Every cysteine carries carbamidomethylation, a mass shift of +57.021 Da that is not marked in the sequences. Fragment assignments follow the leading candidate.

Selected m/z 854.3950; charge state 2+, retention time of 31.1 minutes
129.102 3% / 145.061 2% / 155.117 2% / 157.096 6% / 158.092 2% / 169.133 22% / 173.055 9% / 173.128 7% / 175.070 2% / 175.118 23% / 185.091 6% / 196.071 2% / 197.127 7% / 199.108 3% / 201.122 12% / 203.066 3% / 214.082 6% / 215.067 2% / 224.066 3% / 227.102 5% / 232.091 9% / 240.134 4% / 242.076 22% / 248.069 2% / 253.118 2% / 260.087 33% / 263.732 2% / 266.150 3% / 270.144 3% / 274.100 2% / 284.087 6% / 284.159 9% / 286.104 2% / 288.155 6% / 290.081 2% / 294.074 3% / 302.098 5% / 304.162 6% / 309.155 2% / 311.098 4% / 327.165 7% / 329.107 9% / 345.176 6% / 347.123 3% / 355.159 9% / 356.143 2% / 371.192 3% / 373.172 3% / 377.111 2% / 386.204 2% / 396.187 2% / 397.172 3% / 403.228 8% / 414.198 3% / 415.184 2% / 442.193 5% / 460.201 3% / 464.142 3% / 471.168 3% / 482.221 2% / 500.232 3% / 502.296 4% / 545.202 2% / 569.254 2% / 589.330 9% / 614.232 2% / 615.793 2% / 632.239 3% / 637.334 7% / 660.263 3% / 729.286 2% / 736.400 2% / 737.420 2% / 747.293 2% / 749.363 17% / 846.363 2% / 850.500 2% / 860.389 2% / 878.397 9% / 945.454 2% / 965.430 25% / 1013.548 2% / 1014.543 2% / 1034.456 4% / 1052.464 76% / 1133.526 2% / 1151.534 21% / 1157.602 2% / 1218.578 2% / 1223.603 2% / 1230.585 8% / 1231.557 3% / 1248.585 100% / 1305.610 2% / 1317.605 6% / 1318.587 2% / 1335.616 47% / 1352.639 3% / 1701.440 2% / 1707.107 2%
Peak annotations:
m/z 175.118: y1
m/z 304.162: y2
m/z 403.228: y3
m/z 502.296: y4
m/z 589.330: y5
m/z 749.363: y6
m/z 878.397: y7
m/z 965.430: y8
m/z 1052.464: y9
m/z 1151.534: y10
m/z 1248.585: y11
m/z 1335.616: y12
m/z 173.055: b2
m/z 260.087: b3
m/z 373.172: b4
m/z 460.201: b5
m/z 158.092: y1-NH3
m/z 386.204: y3-NH3
m/z 860.389: y7-H2O
m/z 1034.456: y9-H2O
m/z 1133.526: y10-H2O
m/z 1230.585: y11-H2O
m/z 1231.557: y11-NH3
m/z 615.793: y11-H2O^2+
m/z 1317.605: y12-H2O
m/z 1318.587: y12-NH3
m/z 242.076: b3-H2O
m/z 355.159: b4-H2O
m/z 442.193: b5-H2O
m/z 145.061: a2
m/z 232.091: a3
m/z 345.176: a4
m/z 157.096: internal-SP-CO
m/z 169.133: internal-PV-CO
m/z 173.128: internal-SI-CO
m/z 175.070: internal-SS
m/z 185.091: internal-SP
m/z 197.127: internal-PV
m/z 201.122: internal-SI
m/z 248.069: internal-CS
m/z 266.150: internal-SPV-H2O
m/z 270.144: internal-SIS-H2O
m/z 284.159: internal-SPV
m/z 288.155: internal-SIS
m/z 290.081: internal-EC
m/z 371.192: internal-SPVS
m/z 377.111: internal-SEC
m/z 464.142: internal-SSEC
m/z 500.232: internal-PVSSE
m/z 660.263: internal-PVSSEC
Putative IDs:
  DGSISPVSSECSVVER | firm
Chemical formula: C68H114N20O29S
Calculated monoisotopic mass: 1706.7781 Da
Precursor error: -1.6 ppm
Order not shown by the fragments: D1-G2

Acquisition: The fragments were produced by HCD. The sample consists of synthetic peptides.